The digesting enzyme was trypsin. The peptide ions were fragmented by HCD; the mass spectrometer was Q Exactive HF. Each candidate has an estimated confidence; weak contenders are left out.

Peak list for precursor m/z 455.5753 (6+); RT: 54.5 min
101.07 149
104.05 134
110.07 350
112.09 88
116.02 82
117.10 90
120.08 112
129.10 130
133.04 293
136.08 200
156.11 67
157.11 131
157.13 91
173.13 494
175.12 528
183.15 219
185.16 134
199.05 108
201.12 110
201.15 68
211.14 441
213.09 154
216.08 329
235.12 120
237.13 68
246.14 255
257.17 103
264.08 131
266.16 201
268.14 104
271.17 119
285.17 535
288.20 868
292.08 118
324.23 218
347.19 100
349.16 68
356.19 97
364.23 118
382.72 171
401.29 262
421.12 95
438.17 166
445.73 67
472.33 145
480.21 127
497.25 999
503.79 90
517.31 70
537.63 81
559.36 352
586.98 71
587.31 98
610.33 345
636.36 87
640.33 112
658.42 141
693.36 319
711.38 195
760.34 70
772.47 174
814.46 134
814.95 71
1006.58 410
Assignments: y1 = 175.12, y2 = 288.20, y3 = 401.29, y3²⁺ = 201.15, y4 = 472.33, y5 = 559.36, y6 = 658.42, y7 = 772.47, y9 = 1006.58, y9²⁺ = 503.79, y11²⁺ = 636.36, y14²⁺ = 814.46, y15³⁺ = 586.98, y16³⁺ = 640.33, b2 = 285.17, b4 = 497.25, b5 = 610.33, b6 = 711.38, b6²⁺ = 356.19, y1-H2O = 157.11, y2-NH3 = 271.17, b2-NH3 = 268.14, b4-NH3 = 480.21, b6-H2O = 693.36, b6-H2O²⁺ = 347.19, a2 = 257.17, int. TV-CO = 173.13, int. TV = 201.12, int. PD = 213.09, int. PH = 235.12, int. VH = 237.13, int. C[+57.0215]M-CO = 264.08, int. HK = 266.16, int. C[+57.0215]M = 292.08, int. PHN = 349.16, int. C[+57.0215]ME = 421.12, Imm-Q = 101.07, Imm-M = 104.05, Imm-H = 110.07, Imm-R-NH3 = 112.09, Imm-C(cam) = 133.04
Shortlist:
* RQPDLTVC[+57.0215]MEQVHKPHNVSAIIR (prob. 0.99)
Monoisotopic mass: 2727.4061 Da; Error: +0.7 ppm; Bonds covered: 16 of 22; Neutral mass: 2727.408 Da